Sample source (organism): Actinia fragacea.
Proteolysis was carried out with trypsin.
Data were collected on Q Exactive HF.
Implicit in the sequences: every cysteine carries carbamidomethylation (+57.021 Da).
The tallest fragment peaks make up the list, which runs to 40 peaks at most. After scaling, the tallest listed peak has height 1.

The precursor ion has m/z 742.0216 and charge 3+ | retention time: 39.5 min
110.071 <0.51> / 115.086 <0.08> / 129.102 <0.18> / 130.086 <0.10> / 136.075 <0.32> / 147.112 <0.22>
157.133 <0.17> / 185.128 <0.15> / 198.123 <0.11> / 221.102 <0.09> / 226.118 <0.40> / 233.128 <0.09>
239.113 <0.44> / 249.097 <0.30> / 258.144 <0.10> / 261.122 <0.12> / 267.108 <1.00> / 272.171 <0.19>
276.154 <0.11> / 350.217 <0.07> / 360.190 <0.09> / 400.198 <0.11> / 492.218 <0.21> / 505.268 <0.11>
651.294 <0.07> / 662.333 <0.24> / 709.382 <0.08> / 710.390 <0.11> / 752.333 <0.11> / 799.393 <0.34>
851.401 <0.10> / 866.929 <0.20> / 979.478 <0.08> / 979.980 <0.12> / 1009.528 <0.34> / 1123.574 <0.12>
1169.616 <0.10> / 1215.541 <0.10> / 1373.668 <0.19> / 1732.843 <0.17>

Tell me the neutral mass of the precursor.
Evaluating 3 × (m/z − 1.00728) gives 2223.043 Da.

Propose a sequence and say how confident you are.
- HEPQPYVSYNPIHGTDIEK [90%]

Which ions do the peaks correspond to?
mz,ion
267.108,b2
110.071,imm. H
239.113,a2
226.118,int(PQ)
1009.528,y9
799.393,y7
136.075,imm. Y
249.097,b2-H2O
662.333,y6
147.112,y1
492.218,b4
866.929,y15++
1373.668,y12
129.102,y1-H2O
1732.843,y15
261.122,int(PY)
979.980,y17++ isotope
1123.574,y10
505.268,y9++
276.154,y2
752.333,b6
198.123,int(PQ-CO)
400.198,y7++
1215.541,b10
851.401,b7
258.144,y2-H2O
130.086,y1-NH3
233.128,int(PY-CO)
360.190,int(PYV)
979.478,y17++

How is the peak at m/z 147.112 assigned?
m/z 147.112: y1, the last residue (K), charge 1+.